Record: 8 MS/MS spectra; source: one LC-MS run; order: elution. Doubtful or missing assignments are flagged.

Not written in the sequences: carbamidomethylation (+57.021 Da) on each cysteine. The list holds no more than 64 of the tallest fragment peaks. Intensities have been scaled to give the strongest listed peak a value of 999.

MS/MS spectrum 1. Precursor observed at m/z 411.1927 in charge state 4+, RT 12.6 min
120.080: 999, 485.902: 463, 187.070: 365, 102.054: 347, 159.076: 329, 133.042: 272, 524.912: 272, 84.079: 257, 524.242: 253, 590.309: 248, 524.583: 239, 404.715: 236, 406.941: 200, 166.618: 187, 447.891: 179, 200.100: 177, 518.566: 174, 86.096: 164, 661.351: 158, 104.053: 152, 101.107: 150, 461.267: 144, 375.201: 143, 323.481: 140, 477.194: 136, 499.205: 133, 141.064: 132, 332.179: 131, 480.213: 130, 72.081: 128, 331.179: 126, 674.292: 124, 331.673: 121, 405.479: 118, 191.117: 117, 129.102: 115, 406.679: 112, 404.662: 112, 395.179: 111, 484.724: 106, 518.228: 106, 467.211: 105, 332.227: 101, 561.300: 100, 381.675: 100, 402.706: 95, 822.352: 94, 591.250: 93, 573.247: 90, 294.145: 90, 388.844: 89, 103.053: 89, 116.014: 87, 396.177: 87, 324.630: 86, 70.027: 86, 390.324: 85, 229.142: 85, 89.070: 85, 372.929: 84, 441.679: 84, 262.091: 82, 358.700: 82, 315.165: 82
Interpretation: no peptide assigned

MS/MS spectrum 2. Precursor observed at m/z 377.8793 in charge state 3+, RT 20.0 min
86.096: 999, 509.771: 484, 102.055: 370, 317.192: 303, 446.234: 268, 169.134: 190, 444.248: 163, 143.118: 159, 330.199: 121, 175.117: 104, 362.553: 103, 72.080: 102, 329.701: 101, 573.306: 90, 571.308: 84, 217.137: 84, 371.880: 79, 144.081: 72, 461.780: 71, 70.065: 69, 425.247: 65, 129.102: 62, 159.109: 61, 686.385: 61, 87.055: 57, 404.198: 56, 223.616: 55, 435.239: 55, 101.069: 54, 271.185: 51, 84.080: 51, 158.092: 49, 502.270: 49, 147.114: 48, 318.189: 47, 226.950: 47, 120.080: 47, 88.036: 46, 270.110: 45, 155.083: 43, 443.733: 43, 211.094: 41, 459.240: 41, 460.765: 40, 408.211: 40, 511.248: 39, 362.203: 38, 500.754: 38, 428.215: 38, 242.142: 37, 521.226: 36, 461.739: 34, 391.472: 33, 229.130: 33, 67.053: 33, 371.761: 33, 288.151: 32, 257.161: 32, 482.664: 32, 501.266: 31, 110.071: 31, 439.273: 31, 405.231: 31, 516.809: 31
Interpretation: LMK[+14.0157]EGLEAAR (0.65) or LMKE[+14.0157]GLEAAR (0.15)
The doubt is over which residue is modified.
Identified fragments under the best match: 175.12 y_1 +R | 317.19 y_3 +AA | 446.23 y_4 +E | 223.62 y_4++ | 444.25 y_8++ | 509.77 y_9++ +M | 573.31 b_5 | 686.39 b_6 +L | 408.21 b_7++ +E | 443.73 b_8++ +A | 158.09 y_1-NH3 | 229.13 y_2-NH3 | 428.22 y_4-H2O | 435.24 y_8-H2O++ | 500.75 y_9-H2O++ | 501.27 y_9-NH3++ | 217.14 a_2 | 371.88 prec-H2O+++ | 86.10 imm. L/I | 102.06 imm. E

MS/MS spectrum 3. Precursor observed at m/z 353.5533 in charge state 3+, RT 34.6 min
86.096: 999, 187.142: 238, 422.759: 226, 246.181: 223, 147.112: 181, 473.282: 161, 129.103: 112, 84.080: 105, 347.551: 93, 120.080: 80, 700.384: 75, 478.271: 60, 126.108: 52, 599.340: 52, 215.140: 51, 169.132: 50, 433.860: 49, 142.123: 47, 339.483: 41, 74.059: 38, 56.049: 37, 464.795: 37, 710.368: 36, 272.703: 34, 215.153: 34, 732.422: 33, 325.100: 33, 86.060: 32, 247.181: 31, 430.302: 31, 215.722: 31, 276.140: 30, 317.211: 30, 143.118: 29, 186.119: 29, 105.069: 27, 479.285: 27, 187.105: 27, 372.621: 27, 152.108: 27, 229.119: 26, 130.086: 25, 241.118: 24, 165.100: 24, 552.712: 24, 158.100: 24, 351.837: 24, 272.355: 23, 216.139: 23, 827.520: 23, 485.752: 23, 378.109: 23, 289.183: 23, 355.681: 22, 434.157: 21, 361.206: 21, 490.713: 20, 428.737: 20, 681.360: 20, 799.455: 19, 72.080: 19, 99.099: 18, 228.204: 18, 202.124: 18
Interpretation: LTLDK[+14.0157]LDVK (0.70) or LTLD[+14.0157]KLDVK (0.15)
The doubt is over which residue is modified.
Protein match: Phosphoglycerate kinase 1 (PGK1, P00558)
Identified fragments under the best match: 147.11 y_1 +K | 74.06 y_1++ | 246.18 y_2 +V | 361.21 y_3 +D | 422.76 y_7++ | 473.28 y_8++ +T | 215.14 b_2 +LT | 129.10 y_1-H2O | 130.09 y_1-NH3 | 187.14 a_2 | 347.55 prec-H2O+++ | 229.12 internal LD | 72.08 imm. V | 84.08 imm. K-NH3 | 86.10 imm. L/I

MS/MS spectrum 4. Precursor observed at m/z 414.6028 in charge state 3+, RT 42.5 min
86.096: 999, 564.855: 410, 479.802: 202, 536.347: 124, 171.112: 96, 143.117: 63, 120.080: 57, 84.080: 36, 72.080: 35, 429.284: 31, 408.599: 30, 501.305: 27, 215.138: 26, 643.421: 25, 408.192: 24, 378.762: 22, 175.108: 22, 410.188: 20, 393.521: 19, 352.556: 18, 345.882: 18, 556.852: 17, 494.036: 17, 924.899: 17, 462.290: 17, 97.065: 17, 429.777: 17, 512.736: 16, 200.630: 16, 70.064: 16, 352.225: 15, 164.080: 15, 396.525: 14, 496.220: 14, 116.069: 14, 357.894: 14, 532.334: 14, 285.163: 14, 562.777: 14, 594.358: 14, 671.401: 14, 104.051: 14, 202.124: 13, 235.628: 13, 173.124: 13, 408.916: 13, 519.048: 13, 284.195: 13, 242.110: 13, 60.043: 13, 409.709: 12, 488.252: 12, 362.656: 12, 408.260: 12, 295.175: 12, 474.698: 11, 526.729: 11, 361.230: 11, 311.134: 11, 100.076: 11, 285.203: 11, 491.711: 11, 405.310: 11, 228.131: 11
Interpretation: LGITTIK[+14.0157]VNIR (0.90)
Chemical formula: C56H104N16O15 | Calculated mass: 1240.7867 Da | Protein match: Glycine amidinotransferase, mitochondrial (GATM, P50440)
Identified fragments: 501.31 y_4 | 643.42 y_5 +K[+14.0157] | 378.76 y_6++ +I | 429.28 y_7++ +T | 479.80 y_8++ +T | 536.35 y_9++ +I | 564.86 y_10++ +G | 171.11 b_2 +LG | 284.20 b_3 +I | 143.12 a_2 | 408.60 prec-H2O+++ | 215.14 internal IT | 228.13 internal NI | 72.08 imm. V | 86.10 imm. L/I

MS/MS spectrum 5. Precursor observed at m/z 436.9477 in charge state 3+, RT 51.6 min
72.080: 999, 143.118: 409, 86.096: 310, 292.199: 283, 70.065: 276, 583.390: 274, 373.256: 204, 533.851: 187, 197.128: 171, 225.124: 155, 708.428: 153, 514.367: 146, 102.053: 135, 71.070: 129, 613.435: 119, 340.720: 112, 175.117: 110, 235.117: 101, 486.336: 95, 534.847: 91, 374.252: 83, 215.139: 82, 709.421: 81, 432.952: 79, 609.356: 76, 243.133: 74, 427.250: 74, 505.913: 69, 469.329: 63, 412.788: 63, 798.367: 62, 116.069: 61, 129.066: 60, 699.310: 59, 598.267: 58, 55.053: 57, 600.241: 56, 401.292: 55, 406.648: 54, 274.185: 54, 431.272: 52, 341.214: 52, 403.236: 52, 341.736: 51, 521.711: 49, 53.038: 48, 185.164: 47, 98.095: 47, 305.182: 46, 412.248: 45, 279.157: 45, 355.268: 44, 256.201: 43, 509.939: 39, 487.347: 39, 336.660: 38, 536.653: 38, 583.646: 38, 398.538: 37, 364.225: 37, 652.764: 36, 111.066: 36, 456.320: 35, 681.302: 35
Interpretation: ELELK[+14.0157]VPLVVR (0.90)
Chemical formula: C61H109N15O16 | Calculated mass: 1307.8177 Da | Protein match: Succinate--CoA ligase [GDP-forming] subunit beta, mitochondrial (SUCLG2, Q96I99)
Identified fragments: 175.12 y_1 +R | 274.19 y_2 +V | 373.26 y_3 +V | 486.34 y_4 +L | 583.39 y_5 +P | 292.20 y_5++ | 341.74 y_6++ +V | 412.79 y_7++ +K[+14.0157] | 469.33 y_8++ +L | 533.85 y_9++ +E | 243.13 b_2 +EL | 412.25 b_7++ | 225.12 b_2-H2O | 609.36 b_5-H2O | 305.18 b_5-H2O++ | 708.43 b_6-H2O | 102.05 a_1 | 215.14 a_2 | 431.27 prec-NH3+++ | 197.13 internal VP | 256.20 internal LK[+14.0157] | 355.27 internal LK[+14.0157]V | 70.07 imm. P | 72.08 imm. V | 86.10 imm. L/I

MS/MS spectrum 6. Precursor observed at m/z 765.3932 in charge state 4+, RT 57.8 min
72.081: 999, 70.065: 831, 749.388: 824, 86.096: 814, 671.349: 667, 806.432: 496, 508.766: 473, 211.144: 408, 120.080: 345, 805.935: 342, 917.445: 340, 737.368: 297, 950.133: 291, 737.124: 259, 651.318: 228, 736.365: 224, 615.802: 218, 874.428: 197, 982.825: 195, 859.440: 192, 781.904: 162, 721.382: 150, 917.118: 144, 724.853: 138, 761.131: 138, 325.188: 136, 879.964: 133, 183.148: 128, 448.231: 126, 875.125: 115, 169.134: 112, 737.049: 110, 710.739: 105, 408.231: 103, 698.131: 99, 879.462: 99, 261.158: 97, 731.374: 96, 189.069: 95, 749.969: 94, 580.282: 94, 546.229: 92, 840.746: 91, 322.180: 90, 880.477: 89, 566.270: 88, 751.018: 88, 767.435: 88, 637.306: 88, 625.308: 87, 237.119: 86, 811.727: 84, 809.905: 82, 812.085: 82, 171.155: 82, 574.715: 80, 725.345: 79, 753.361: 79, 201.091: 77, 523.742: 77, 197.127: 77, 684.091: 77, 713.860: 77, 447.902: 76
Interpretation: LPVQTSPEGLDAAFIGVPLDTGTSNRPGAR, carrying a sodium ion in place of a proton (+21.982 Da) at an undetermined site (0.40)
Identified fragments: 508.77 y_10++ | 566.27 y_11++ +D | 671.35 y_13++ +PL | 447.90 y_13+++ | 749.39 y_15++ +GV | 805.94 y_16++ +I | 879.46 y_17++ +F | 811.73 y_24+++ | 840.75 y_25+++ +S | 917.12 y_27+++ +QT | 950.13 y_28+++ +V | 737.12 y_29++++ +P | 211.14 b_2 +LP | 874.43 b_8 | 183.15 a_2 | 761.13 prec-NH3++++ | 169.13 internal PV-CO | 197.13 internal PV | 261.16 internal FI | 325.19 internal PVQ | 70.07 imm. P | 72.08 imm. V | 86.10 imm. L/I | 120.08 imm. F | 737.37 y_29++++ isotope | 806.43 y_16++ isotope | 879.96 y_17++ isotope | 917.45 y_27+++ isotope

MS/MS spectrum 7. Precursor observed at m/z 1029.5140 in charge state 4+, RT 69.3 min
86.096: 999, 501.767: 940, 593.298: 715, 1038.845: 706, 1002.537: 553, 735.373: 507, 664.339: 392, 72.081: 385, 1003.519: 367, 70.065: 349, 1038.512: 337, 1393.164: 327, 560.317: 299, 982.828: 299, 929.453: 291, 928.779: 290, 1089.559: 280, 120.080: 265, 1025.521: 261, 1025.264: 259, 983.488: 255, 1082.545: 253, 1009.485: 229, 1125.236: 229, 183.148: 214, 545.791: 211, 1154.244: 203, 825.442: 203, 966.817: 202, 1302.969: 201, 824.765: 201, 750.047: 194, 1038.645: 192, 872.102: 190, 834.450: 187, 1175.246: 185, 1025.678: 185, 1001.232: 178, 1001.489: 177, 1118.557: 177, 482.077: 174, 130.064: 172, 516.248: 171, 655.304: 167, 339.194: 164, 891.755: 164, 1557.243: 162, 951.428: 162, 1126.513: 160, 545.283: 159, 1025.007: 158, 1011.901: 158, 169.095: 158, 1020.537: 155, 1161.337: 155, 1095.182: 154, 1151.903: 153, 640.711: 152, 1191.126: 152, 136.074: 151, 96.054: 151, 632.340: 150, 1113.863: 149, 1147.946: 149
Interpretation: LPEEWSQWLGGSSWPGYVRPLPPAAIESPAVAAPAYSR with a sodium ion in place of a proton (+21.982 Da) (unlocalised) (0.40)
Identified fragments: 593.30 y_5 | 664.34 y_6 +A | 735.37 y_7 +A | 834.45 y_8 +V | 1002.54 y_10 +PA | 501.77 y_10++ | 1089.56 y_11 +S | 545.28 y_11++ | 824.77 y_24+++ | 982.83 y_29+++ | 1082.55 y_31+++ +WL | 1125.24 y_32+++ +Q | 1154.24 y_33+++ +S | 1001.23 y_37++++ | 655.30 b_5 | 1557.24 b_28++ | 183.15 a_2 | 1025.01 prec-H2O++++ | 1025.26 prec-NH3++++ | 169.10 internal PA | 70.07 imm. P | 72.08 imm. V | 86.10 imm. L/I | 136.07 imm. Y | 1001.49 y_37++++ isotope | 1025.52 prec-NH3++++ isotope

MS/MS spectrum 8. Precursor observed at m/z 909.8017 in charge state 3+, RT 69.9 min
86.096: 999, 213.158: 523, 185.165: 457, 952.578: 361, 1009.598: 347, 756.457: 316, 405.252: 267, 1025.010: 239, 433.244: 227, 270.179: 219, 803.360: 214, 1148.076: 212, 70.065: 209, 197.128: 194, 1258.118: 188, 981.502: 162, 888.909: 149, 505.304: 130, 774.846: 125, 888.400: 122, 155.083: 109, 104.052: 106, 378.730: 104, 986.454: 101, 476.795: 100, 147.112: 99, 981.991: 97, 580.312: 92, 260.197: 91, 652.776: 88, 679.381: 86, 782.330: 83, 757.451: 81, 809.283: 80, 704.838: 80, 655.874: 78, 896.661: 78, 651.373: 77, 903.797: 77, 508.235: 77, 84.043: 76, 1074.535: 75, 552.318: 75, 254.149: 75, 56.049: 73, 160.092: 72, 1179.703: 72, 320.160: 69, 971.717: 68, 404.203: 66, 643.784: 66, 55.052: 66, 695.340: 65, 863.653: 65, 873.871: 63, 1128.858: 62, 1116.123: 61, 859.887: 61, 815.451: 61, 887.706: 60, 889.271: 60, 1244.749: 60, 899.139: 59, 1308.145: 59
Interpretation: IVGYFVSGCDPSIMGIGPVPAISGALK with a sodium ion in place of a proton (+21.982 Da) (unlocalised) (0.90)
Protein match: 3-ketoacyl-CoA thiolase, mitochondrial (ACAA2, P42765)
Identified fragments: 147.11 y_1 +K | 260.20 y_2 +L | 756.46 y_8 | 378.73 y_8++ | 952.58 y_10 +PV | 476.80 y_10++ | 1009.60 y_11 +G | 505.30 y_11++ | 1179.70 y_13 +GI | 655.87 y_14++ +M | 981.50 y_20++ | 1025.01 y_21++ +S | 1074.54 y_22++ +V | 1148.08 y_23++ +F | 1258.12 y_25++ +GY | 213.16 b_2 +IV | 270.18 b_3 +G | 433.24 b_4 +Y | 580.31 b_5 +F | 679.38 b_6 +V | 185.17 a_2 | 552.32 a_5 | 903.80 prec-H2O+++ | 197.13 internal PV | 254.15 internal GPV | 320.16 internal VGY | 70.07 imm. P | 86.10 imm. L/I | 104.05 imm. M

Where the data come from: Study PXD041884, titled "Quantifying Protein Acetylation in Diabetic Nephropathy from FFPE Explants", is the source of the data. The origin of the sample is Homo sapiens. The sample: material: kidney explant tissue (formalin-fixed paraffin-embedded); clinical group: non-diabetic control. Digestion protease: trypsin. Instrument and fragmentation method: 6550 iFunnel Q-TOF LC/MS, CID.